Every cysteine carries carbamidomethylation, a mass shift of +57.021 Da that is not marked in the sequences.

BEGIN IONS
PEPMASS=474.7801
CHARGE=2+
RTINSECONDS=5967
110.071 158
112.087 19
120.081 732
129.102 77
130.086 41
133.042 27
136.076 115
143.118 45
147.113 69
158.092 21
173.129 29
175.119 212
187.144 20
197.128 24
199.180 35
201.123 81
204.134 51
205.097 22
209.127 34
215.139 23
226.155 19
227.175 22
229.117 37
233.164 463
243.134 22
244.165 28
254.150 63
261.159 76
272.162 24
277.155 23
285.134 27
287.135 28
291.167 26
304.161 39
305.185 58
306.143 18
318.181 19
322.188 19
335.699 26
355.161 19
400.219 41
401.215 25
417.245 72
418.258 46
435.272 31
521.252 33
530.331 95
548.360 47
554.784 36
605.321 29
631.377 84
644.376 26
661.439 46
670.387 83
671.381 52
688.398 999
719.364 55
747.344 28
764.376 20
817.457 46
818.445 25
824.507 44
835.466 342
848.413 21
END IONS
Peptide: LFGTLLER (very high)
Mods: none | Molecular formula: C44H73N11O12 | Calculated monoisotopic mass: 947.5440 Da | Precursor error: +1.7 ppm | Intensity explained: 71% | Bonds covered: 7 of 7 | Observed mass: 947.546 Da
Marked peaks: 112.087 imm R-NH3, 120.081 imm F, 158.092 y1-NH3, 175.119 y1, 187.144 internal TL-CO, 197.128 internal TL-H2O, 199.180 internal LL-CO, 205.097 internal FG, 215.139 internal TL, 227.175 internal LL, 233.164 a2, 243.134 internal LE, 254.150 internal GTL-H2O, 261.159 b2, 272.162 internal GTL, 287.135 y2-NH3, 304.161 y2, 306.143 internal FGT, 318.181 b3, 335.699 y6-H2O^2, 400.219 y3-NH3, 401.215 b4-H2O, 417.245 y3, 530.331 y4, 631.377 y5, 670.387 y6-H2O, 688.398 y6, 817.457 y7-H2O, 818.445 y7-NH3, 835.466 y7

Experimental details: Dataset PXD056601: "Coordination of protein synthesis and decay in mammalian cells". The sample derives from Mus musculus. Peptides were generated by digestion with trypsin. Instrument: Orbitrap Exploris 480 (fragmentation by HCD).